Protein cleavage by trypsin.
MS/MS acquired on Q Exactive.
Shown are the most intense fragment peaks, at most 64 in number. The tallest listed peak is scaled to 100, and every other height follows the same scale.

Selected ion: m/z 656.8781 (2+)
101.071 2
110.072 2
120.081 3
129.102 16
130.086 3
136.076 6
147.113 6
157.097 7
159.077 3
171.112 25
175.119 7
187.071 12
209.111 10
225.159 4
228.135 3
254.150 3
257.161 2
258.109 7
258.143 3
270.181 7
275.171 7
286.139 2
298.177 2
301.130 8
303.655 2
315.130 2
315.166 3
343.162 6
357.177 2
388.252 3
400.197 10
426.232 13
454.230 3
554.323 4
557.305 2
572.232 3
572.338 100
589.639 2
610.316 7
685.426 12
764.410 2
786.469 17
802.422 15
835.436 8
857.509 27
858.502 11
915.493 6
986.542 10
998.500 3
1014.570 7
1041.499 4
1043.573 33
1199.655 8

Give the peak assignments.
ion	m/z
y1 +K	147.113
y2 +Q	275.171
y3 +L	388.252
y5 +PS	572.338
y6 +I	685.426
y7 +T	786.469
y8 +A	857.509
y9 +E	986.542
y10 +G	1043.573
y12 +GV	1199.655
b2 +IG	171.112
b3 +V	270.181
y1-H2O	129.102
y1-NH3	130.086
y2-H2O	257.161
y2-NH3	258.143
y5-H2O	554.323
b7-H2O	610.316
internal GV	157.097
internal GE-CO	159.077
internal GE	187.071
internal GEA	258.109
internal VGE	286.139
internal IPS	298.177
internal GVGE	343.162
internal VGEA	357.177
internal PSLQ	426.232
imm. Q	101.071

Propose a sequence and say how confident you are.
IGVGEATIPSLQK [0.99]

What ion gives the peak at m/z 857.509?
You are looking at y8 at m/z 857.509, which corresponds to the last 8 residues (ATIPSLQK), charge 1+.

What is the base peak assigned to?
The annotation at m/z 572.338 is y5, which stands for the last 5 residues (PSLQK), charge 1+.